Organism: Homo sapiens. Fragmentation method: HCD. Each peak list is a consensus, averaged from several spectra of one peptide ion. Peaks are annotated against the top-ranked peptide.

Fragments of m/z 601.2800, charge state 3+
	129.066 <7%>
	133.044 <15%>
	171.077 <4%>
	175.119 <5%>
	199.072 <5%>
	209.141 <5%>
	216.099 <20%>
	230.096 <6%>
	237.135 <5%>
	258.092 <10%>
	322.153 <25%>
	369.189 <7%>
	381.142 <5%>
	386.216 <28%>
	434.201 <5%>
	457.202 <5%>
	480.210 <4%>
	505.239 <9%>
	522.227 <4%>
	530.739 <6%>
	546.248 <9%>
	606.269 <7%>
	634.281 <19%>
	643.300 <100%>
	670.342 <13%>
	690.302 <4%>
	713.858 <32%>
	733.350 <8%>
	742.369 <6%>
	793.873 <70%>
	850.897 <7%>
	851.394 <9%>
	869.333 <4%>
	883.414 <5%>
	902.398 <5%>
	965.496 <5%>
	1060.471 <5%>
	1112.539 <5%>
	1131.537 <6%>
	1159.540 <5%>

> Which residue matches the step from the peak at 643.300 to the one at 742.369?
The match is valine (V): gap 99.069, residue mass 99.068.

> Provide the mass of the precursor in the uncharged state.
First m/z − 1.00728, then × 3: 1800.818 Da.

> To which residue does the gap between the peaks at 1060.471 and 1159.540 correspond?
gap=99.069; residue=valine (V); residue mass=99.068

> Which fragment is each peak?
Imm-C(cam) = 133.044, y1 = 175.119, b2-NH3 = 199.072, b2 = 216.099, internal PC[+57.0215]-CO = 230.096, internal PC[+57.0215] = 258.092, y6²⁺ = 322.153, y4-NH3 = 369.189, y4 = 386.216, b9-NH3²⁺ = 522.227, b9²⁺ = 530.739, y5 = 546.248, y6 = 643.300, y12²⁺ = 670.342, b6 = 690.302, y13²⁺ = 713.858, y7 = 742.369, y14²⁺ = 793.873, y15²⁺ = 850.897, y15²⁺ 13C = 851.394, b8-NH3 = 883.414, y8 = 902.398, b9 = 1060.471, y10 = 1112.539, a10 = 1131.537, b10 = 1159.540

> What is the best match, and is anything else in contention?
TNC[+57.0215]SARPIC[+57.0215]VPC[+57.0215]PGGR [0.99]